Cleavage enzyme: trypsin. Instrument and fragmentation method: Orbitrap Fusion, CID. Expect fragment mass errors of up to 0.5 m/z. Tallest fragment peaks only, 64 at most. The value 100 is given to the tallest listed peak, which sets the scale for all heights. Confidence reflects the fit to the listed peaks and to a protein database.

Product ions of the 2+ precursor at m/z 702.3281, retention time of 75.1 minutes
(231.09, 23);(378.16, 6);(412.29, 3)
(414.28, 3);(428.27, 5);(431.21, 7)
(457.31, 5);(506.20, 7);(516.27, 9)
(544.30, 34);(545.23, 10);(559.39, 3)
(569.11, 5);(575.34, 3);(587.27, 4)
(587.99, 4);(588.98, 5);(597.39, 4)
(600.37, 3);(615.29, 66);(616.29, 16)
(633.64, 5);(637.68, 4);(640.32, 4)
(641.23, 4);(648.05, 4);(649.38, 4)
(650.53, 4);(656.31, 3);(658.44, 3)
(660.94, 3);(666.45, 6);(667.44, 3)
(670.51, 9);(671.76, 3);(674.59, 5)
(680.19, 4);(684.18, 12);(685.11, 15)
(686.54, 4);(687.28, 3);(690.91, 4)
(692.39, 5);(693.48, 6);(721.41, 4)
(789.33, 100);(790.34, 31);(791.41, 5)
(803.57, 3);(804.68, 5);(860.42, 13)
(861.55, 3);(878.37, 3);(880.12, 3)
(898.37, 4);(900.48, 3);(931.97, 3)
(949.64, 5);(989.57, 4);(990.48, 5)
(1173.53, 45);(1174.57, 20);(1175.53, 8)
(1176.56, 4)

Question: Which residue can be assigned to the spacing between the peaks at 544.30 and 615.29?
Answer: Difference 70.99, in line with alanine (A) (residue mass 71.04).

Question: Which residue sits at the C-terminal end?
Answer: Aspartate, written D.

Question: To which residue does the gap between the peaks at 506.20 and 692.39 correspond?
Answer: The distance between the peaks is 186.19, which fits the residue mass of tryptophan (W), 186.08.

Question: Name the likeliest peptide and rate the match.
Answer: (-17.03)-QGFDLAPWKM(+15.99)PD
Conf.: firm

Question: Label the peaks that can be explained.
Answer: y2 at 231.09 | y3 at 378.16 | b4-NH3 at 414.28 | b4 at 431.21 | y4 at 506.20 | a5 at 516.27 | b5 at 544.30 | b5 iso1 at 545.23 | b6 at 615.29 | b6 iso1 at 616.29 | y5 at 692.39 | y6 at 789.33 | y6 iso1 at 790.34 | y7 at 860.42 | y7 iso1 at 861.55 | b8 at 898.37 | b10 at 1173.53 | b10 iso1 at 1174.57

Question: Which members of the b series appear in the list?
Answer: b4, b5, b6, b8 and b10.

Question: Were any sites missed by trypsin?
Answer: 1: after K9.

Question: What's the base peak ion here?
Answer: At m/z 789.33: y6, corresponding to the last 6 residues (PWKMPD), charge 1+.

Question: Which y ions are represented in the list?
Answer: y2, y3, y4, y5, y6 and y7.